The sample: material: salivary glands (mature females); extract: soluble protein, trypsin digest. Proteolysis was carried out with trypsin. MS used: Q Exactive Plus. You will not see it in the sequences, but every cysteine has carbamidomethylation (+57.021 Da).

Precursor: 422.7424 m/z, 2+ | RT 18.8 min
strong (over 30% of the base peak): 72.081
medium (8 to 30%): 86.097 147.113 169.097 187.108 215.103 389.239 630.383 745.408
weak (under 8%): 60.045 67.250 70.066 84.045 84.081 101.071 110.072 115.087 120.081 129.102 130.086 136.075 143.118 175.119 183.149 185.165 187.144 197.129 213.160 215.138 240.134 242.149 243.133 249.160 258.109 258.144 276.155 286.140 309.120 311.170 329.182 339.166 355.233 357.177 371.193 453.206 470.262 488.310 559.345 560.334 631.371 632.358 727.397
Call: VDAAVLEK (firm, 99%)
Chemical formula: C37H65N9O13 | Theoretical neutral mass: 843.4702 Da | Intensity explained: 83% | Cleavages seen: 7 of 7 | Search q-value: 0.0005 | Observed mass: 843.470 Da | Residues whose order the peaks leave open: none
Annotated peaks:
- y_1, 147.11
- y_2, 276.16
- y_3, 389.24
- y_4, 488.31
- y_5, 559.35
- y_6, 630.38
- y_7, 745.41
- b_2, 215.10
- b_3, 286.14
- b_4, 357.18
- y_1-H2O, 129.10
- y_1-NH3, 130.09
- y_7-H2O, 727.40
- b_4-H2O, 339.17
- a_2, 187.11
- a_3, 258.14
- a_4, 329.18
- int VL-CO, 185.17
- int VL, 213.16
- int LE-CO, 215.14
- int AAV, 242.15
- int LE, 243.13
- int DAA, 258.11
- int AAVL, 355.23
- imm V, 72.08
- imm E-H2O, 84.05
- imm K-NH3, 84.08
- imm L/I, 86.10